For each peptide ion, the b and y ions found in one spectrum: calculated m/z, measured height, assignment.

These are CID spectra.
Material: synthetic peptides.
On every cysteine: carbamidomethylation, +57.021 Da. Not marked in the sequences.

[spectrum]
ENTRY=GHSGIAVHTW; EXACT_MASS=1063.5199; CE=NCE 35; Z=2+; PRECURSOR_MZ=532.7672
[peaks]
195.088[64] (b(2))
205.097[10] (y(1))
282.120[21] (b(3))
306.145[47] (y(2))
307.158[6] (y(5) 2+)
339.141[5] (b(4))
363.700[1] (y(6) 2+)
380.198[17] (b(8) 2+)
430.722[72] (b(9) 2+)
443.204[31] (y(3))
452.225[31] (b(5))
504.257[15] (y(9) 2+)
542.272[7] (y(4))
613.309[31] (y(5))
622.331[27] (b(7))
726.393[7] (y(6))
759.390[42] (b(8))
783.415[53] (y(7))
860.437[7] (b(9))
870.447[100] (y(8))

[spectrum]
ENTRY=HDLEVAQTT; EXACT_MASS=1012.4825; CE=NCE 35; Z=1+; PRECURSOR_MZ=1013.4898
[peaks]
349.172[1] (y(3))
366.177[5] (b(3))
420.209[1] (y(4))
495.220[30] (b(4))
519.277[1] (y(5))
594.288[61] (b(5))
648.320[2] (y(6))
665.325[65] (b(6))
761.404[5] (y(7))
793.384[100] (b(7))
876.431[43] (y(8))
894.432[98] (b(8))

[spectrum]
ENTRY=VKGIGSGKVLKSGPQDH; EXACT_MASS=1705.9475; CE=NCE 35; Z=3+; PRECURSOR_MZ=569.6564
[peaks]
156.077[1] (y(1))
200.085[1] (y(3) 2+)
228.152[4] (b(5) 2+)
228.171[4] (b(2))
271.104[1] (y(2))
277.122[1] (y(5) 2+)
285.192[1] (b(3))
300.179[1] (b(7) 2+)
320.638[1] (y(6) 2+)
364.227[1] (b(8) 2+)
384.685[1] (y(7) 2+)
398.276[2] (b(4))
399.162[1] (y(3))
413.761[1] (b(9) 2+)
441.227[1] (y(8) 2+)
455.298[1] (b(5))
470.303[1] (b(10) 2+)
490.762[2] (y(9) 2+)
496.215[2] (y(4))
534.350[7] (b(11) 2+)
542.330[1] (b(6))
553.237[3] (y(5))
554.809[3] (y(10) 2+)
577.866[1] (b(12) 2+)
583.320[1] (y(11) 2+)
599.351[1] (b(7))
606.377[1] (b(13) 2+)
626.836[2] (y(12) 2+)
640.269[7] (y(6))
655.347[18] (y(13) 2+)
711.889[10] (y(14) 2+)
718.933[1] (b(15) 2+)
727.446[2] (b(8))
740.399[100] (y(15) 2+)
768.363[3] (y(7))
776.446[15] (b(16) 2+)
804.447[2] (y(16) 2+)
826.515[1] (b(9))
881.448[2] (y(8))
939.599[2] (b(10))
980.516[1] (y(9))
1067.693[1] (b(11))
1108.611[1] (y(10))
1154.726[1] (b(12))
1165.632[1] (y(11))
1211.747[1] (b(13))
1252.664[1] (y(12))
1309.686[1] (y(13))
1422.770[1] (y(14))

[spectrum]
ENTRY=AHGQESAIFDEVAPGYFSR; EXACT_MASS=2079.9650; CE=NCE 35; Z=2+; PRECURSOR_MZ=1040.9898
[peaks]
394.183[1] (b(4))
409.219[4] (y(3))
513.256[1] (y(9) 2+)
523.226[4] (b(5))
572.283[2] (y(4))
593.262[1] (b(11) 2+)
610.258[2] (b(6))
629.304[2] (y(5))
642.796[1] (b(12) 2+)
644.304[1] (y(11) 2+)
678.315[1] (b(13) 2+)
681.295[7] (b(7))
700.846[1] (y(12) 2+)
726.357[100] (y(6))
736.364[1] (y(13) 2+)
755.352[1] (b(15) 2+)
779.880[1] (y(14) 2+)
794.379[24] (b(8))
797.394[42] (y(7))
844.402[1] (y(15) 2+)
896.462[11] (y(8))
908.431[1] (y(16) 2+)
910.418[1] (b(17) 2+)
936.942[1] (y(17) 2+)
941.448[11] (b(9))
953.934[1] (b(18) 2+)
1025.505[23] (y(9))
1056.474[11] (b(10))
1140.532[14] (y(10))
1185.517[9] (b(11))
1284.585[28] (b(12))
1287.600[37] (y(11))
1355.623[68] (b(13))
1400.684[14] (y(12))
1452.675[1] (b(14))
1471.722[6] (y(13))
1509.697[1] (b(15))
1558.754[9] (y(14))
1672.760[4] (b(16))
1687.796[3] (y(15))
1815.855[1] (y(16))
1819.829[1] (b(17))
1872.876[8] (y(17))
1906.861[1] (b(18))

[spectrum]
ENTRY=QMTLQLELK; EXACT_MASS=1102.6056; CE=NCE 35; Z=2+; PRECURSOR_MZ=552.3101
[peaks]
260.106[43] (b(2))
260.197[43] (y(2))
361.154[2] (b(3))
372.237[3] (y(6) 2+)
389.239[36] (y(3))
422.761[33] (y(7) 2+)
474.238[5] (b(4))
488.281[6] (y(8) 2+)
502.324[92] (y(4))
602.297[2] (b(5))
630.382[100] (y(5))
715.381[2] (b(6))
743.466[24] (y(6))
844.423[52] (b(7))
844.514[52] (y(7))
957.507[9] (b(8))
975.554[3] (y(8))

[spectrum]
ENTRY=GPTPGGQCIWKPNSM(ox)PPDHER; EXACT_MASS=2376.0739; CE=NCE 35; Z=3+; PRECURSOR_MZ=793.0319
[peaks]
256.129[27] (b(3))
304.162[5] (y(2))
353.182[2] (b(4))
375.680[22] (y(6) 2+)
410.203[6] (b(5))
441.220[85] (y(3))
449.198[6] (y(7) 2+)
467.225[4] (b(6))
556.247[15] (y(4))
591.790[14] (b(11) 2+)
595.283[15] (b(7))
598.262[54] (y(10) 2+)
640.316[4] (b(12) 2+)
653.300[35] (y(5))
662.309[100] (y(11) 2+)
697.338[22] (b(13) 2+)
750.353[88] (y(6))
755.314[64] (b(8))
755.349[64] (y(12) 2+)
811.891[18] (y(13) 2+)
814.371[17] (b(15) 2+)
862.898[6] (b(16) 2+)
868.398[26] (b(9))
891.906[64] (y(14) 2+)
897.388[7] (y(7))
911.424[6] (b(17) 2+)
955.935[12] (y(15) 2+)
968.938[33] (b(18) 2+)
984.420[56] (y(8))
984.446[56] (y(16) 2+)
1012.957[54] (y(17) 2+)
1037.467[21] (b(19) 2+)
1054.477[77] (b(10))
1098.463[13] (y(9))
1101.988[10] (b(20) 2+)
1160.534[2] (y(20) 2+)
1182.572[30] (b(11))
1195.516[40] (y(10))
1279.625[15] (b(12))
1323.611[7] (y(11))
1393.668[1] (b(13))
1509.690[2] (y(12))

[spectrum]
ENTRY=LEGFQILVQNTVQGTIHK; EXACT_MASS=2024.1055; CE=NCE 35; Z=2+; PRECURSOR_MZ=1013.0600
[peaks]
284.172[1] (y(2))
300.155[3] (b(3))
397.256[5] (y(3))
447.224[2] (b(4))
498.303[5] (y(4))
499.275[1] (y(9) 2+)
555.325[20] (y(5))
563.304[1] (y(10) 2+)
575.282[12] (b(5))
669.380[4] (y(12) 2+)
683.383[18] (y(6))
688.366[26] (b(6))
725.922[7] (y(13) 2+)
782.452[19] (y(7))
789.952[8] (y(14) 2+)
801.451[21] (b(7))
863.486[5] (y(15) 2+)
883.500[32] (y(8))
891.997[41] (y(16) 2+)
900.519[32] (b(8))
940.007[13] (b(17) 2+)
956.518[9] (y(17) 2+)
997.543[51] (y(9))
1028.578[8] (b(9))
1125.601[85] (y(10))
1142.620[5] (b(10))
1224.670[100] (y(11))
1243.668[8] (b(11))
1337.754[95] (y(12))
1342.737[10] (b(12))
1450.838[26] (y(13))
1470.795[14] (b(13))
1527.817[3] (b(14))
1578.896[8] (y(14))
1628.864[3] (b(15))
1725.965[1] (y(15))
1741.948[5] (b(16))
1782.986[1] (y(16))
1879.007[2] (b(17))

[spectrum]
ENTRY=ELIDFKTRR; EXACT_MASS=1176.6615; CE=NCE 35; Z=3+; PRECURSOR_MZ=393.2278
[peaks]
166.114[1] (y(2) 2+)
175.119[9] (y(1))
216.638[3] (y(3) 2+)
243.134[10] (b(2))
280.685[9] (y(4) 2+)
331.220[1] (y(2))
354.219[100] (y(5) 2+)
356.218[2] (b(3))
411.733[87] (y(6) 2+)
424.232[1] (b(7) 2+)
432.268[1] (y(3))
468.275[65] (y(7) 2+)
471.245[6] (b(4))
502.282[3] (b(8) 2+)
524.817[3] (y(8) 2+)

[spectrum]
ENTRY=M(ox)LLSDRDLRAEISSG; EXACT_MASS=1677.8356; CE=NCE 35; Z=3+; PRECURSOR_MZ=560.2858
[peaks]
163.071[3] (y(2))
250.103[3] (y(3))
261.127[6] (b(2))
360.188[1] (y(7) 2+)
363.187[1] (y(4))
366.689[1] (b(6) 2+)
374.211[5] (b(3))
416.730[1] (y(8) 2+)
424.203[2] (b(7) 2+)
461.243[2] (b(4))
474.243[1] (y(9) 2+)
480.745[1] (b(8) 2+)
552.294[1] (y(10) 2+)
563.267[1] (y(6))
576.270[1] (b(5))
594.314[1] (b(10) 2+)
609.807[1] (y(11) 2+)
653.323[13] (y(12) 2+)
658.835[15] (b(11) 2+)
709.865[25] (y(13) 2+)
715.377[40] (b(12) 2+)
719.368[1] (y(7))
732.371[1] (b(6))
758.893[100] (b(13) 2+)
766.407[4] (y(14) 2+)
802.409[43] (b(14) 2+)
832.452[1] (y(8))
847.398[4] (b(7))
947.479[1] (y(9))
960.482[1] (b(8))
1103.580[1] (y(10))
1218.607[1] (y(11))

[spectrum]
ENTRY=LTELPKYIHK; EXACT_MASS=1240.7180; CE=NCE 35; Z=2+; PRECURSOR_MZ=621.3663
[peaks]
215.139[9] (b(2))
284.172[4] (y(2))
344.182[24] (b(3))
393.237[5] (y(6) 2+)
397.256[3] (y(3))
423.242[1] (b(7) 2+)
449.779[10] (y(7) 2+)
457.266[13] (b(4))
514.300[24] (y(8) 2+)
548.313[40] (b(9) 2+)
554.318[2] (b(5))
560.319[8] (y(4))
564.824[27] (y(9) 2+)
682.413[1] (b(6))
688.414[4] (y(5))
785.467[100] (y(6))
845.477[5] (b(7))
898.551[19] (y(7))
958.561[26] (b(8))
1027.594[16] (y(8))
1095.620[36] (b(9))
1128.641[1] (y(9))

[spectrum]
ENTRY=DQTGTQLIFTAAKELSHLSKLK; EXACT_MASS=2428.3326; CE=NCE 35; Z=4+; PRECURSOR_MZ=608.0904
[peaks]
196.807[1] (y(5) 3+)
238.166[1] (y(4) 2+)
242.494[1] (y(6) 3+)
244.093[23] (b(2))
260.197[1] (y(2))
309.199[1] (y(8) 3+)
345.140[6] (b(3))
352.213[1] (y(9) 3+)
363.237[2] (y(6) 2+)
388.292[1] (y(3))
394.912[1] (y(10) 3+)
402.162[1] (b(4))
418.591[1] (y(11) 3+)
442.270[1] (y(12) 3+)
463.295[4] (y(8) 2+)
475.324[5] (y(4))
503.210[2] (b(5))
524.975[13] (y(14) 3+)
527.816[2] (y(9) 2+)
562.670[6] (y(15) 3+)
588.408[12] (y(5))
591.864[6] (y(10) 2+)
614.651[1] (b(17) 3+)
627.382[4] (y(11) 2+)
631.268[3] (b(6))
643.051[10] (y(17) 3+)
652.346[2] (b(18) 3+)
662.901[3] (y(12) 2+)
676.733[18] (y(18) 3+)
688.364[2] (b(13) 2+)
713.425[9] (y(13) 2+)
724.055[100] (b(20) 3+)
725.467[5] (y(6))
744.352[4] (b(7))
752.886[1] (b(14) 2+)
761.750[5] (b(21) 3+)
772.109[2] (y(21) 3+)
786.959[25] (y(14) 2+)
809.428[1] (b(15) 2+)
812.499[1] (y(7))
843.501[9] (y(15) 2+)
852.944[1] (b(16) 2+)
857.436[1] (b(8))
900.043[6] (y(16) 2+)
921.473[1] (b(17) 2+)
925.583[1] (y(8))
964.072[4] (y(17) 2+)
1004.505[1] (b(9))
1014.596[1] (y(18) 2+)
1021.531[1] (b(19) 2+)
1043.107[1] (y(19) 2+)
1054.625[1] (y(9))
1085.579[1] (b(20) 2+)
1093.631[1] (y(20) 2+)
1105.552[1] (b(10))
1142.121[1] (b(21) 2+)
1157.660[1] (y(21) 2+)
1176.589[1] (b(11))
1253.758[1] (y(11))

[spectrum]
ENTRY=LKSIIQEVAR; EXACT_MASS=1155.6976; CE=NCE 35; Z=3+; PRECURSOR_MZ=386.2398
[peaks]
173.116[8] (y(3) 2+)
175.119[9] (y(1))
237.637[2] (y(4) 2+)
242.186[31] (b(2))
246.156[35] (y(2))
278.197[20] (b(5) 2+)
301.666[45] (y(5) 2+)
329.218[8] (b(3))
342.226[67] (b(6) 2+)
345.224[43] (y(3))
358.208[21] (y(6) 2+)
406.747[19] (b(7) 2+)
414.751[2] (y(7) 2+)
442.302[32] (b(4))
456.282[11] (b(8) 2+)
458.267[20] (y(8) 2+)
474.267[100] (y(4))
491.800[1] (b(9) 2+)
522.314[17] (y(9) 2+)
555.386[35] (b(5))
602.326[32] (y(5))
683.445[6] (b(6))
715.410[3] (y(6))
812.488[4] (b(7))
828.494[1] (y(7))
911.556[1] (b(8))